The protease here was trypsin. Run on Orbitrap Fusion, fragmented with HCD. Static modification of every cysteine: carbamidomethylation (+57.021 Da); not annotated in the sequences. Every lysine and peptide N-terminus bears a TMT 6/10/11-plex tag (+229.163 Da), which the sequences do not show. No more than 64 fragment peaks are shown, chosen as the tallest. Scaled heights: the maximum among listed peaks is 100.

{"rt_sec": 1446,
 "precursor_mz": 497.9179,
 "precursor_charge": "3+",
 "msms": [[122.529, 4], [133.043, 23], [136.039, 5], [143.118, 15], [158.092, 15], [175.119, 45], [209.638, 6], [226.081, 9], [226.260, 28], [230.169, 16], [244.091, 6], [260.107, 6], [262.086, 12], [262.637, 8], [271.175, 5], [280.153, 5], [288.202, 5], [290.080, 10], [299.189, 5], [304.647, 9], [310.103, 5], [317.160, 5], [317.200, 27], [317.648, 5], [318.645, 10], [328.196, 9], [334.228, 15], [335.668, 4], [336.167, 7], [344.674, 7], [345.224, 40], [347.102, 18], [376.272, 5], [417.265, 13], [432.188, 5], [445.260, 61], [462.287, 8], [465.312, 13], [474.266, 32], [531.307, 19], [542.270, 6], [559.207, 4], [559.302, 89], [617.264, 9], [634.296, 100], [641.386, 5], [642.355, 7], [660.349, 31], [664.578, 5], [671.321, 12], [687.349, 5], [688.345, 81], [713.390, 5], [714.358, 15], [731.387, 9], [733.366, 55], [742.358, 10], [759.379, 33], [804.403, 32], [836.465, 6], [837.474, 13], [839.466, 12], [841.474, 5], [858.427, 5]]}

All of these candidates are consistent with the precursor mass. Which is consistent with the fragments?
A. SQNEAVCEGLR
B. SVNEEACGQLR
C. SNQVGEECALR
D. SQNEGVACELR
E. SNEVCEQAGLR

A.

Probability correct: 99%
Annotation: 175.119 = y1 | 288.202 = y2 | 345.224 = y3 | 474.266 = y4 | 634.296 = y5 | 317.648 = y5 2+ | 733.366 = y6 | 804.403 = y7 | 317.200 = b1 | 445.260 = b2 | 559.302 = b3 | 688.345 = b4 | 759.379 = b5 | 158.092 = y1-NH3 | 271.175 = y2-NH3 | 328.196 = y3-NH3 | 617.264 = y5-NH3 | 542.270 = b3-NH3 | 671.321 = b4-NH3 | 742.358 = b5-NH3 | 417.265 = a2 | 531.307 = a3 | 660.349 = a4 | 731.387 = a5 | 226.081 = int. NE-H2O | 244.091 = int. NE | 260.107 = int. VC | 262.086 = int. CE-CO | 290.080 = int. CE | 347.102 = int. CEG | 133.043 = C(cam) immonium | 230.169 = cleaved tag